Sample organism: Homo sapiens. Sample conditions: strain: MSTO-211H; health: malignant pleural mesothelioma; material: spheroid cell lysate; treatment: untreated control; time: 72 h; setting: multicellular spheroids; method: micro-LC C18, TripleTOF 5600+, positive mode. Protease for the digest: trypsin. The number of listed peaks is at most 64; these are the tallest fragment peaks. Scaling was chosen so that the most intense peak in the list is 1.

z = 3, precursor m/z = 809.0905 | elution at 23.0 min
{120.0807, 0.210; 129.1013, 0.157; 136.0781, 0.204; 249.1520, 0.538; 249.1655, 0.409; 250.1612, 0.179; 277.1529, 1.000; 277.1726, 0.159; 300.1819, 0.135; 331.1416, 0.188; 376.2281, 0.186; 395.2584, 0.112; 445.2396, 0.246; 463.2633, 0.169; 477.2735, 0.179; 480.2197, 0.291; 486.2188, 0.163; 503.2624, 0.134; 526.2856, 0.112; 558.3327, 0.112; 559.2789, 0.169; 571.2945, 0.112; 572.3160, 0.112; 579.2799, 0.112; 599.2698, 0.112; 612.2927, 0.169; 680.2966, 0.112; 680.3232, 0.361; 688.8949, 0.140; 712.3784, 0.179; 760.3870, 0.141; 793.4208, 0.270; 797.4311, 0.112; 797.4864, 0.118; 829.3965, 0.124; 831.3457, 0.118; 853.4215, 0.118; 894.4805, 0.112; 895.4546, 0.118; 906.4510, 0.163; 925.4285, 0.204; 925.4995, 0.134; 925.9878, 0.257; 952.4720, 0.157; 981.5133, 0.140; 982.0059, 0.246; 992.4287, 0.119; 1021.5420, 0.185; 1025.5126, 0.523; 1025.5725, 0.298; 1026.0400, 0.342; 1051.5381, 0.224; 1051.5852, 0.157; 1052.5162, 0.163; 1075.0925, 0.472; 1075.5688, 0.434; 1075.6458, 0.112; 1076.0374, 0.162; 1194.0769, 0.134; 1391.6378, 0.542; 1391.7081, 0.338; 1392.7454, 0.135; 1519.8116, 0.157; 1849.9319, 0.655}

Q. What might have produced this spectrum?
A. YLVSLGC[Carbamidomethyl]IKPLC[Carbamidomethyl]DLLTVMDSK
Match confidence: 99%

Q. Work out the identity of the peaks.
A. 136.0781 = imm. Y, 249.1655 = a(2), 277.1529 = b(2), 376.2281 = b(3), 445.2396 = b(4)-H2O, 463.2633 = b(4), 480.2197 = y(4), 558.3327 = b(5)-H2O, 579.2799 = y(5), 680.3232 = y(6), 712.3784 = int. PLC[Carbamidomethyl]DLL, 760.3870 = b(13)^2+, 793.4208 = y(7), 982.0059 = y(17)^2+, 1021.5420 = y(9), 1025.5126 = y(18)^2+, 1391.7081 = y(12), 1519.8116 = y(13), 1849.9319 = y(16)

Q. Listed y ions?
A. y4, y5, y6, y7, y9, y12, y13, y16, y17 and y18.

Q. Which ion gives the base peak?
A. The ion b(2) gives the peak at m/z 277.1529; it corresponds to the first 2 residues (YL), charge 1+.

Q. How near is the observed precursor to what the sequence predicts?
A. The error is +1.2 ppm relative to the theoretical m/z of 809.0895.

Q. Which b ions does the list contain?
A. b2, b3, b4 and b13.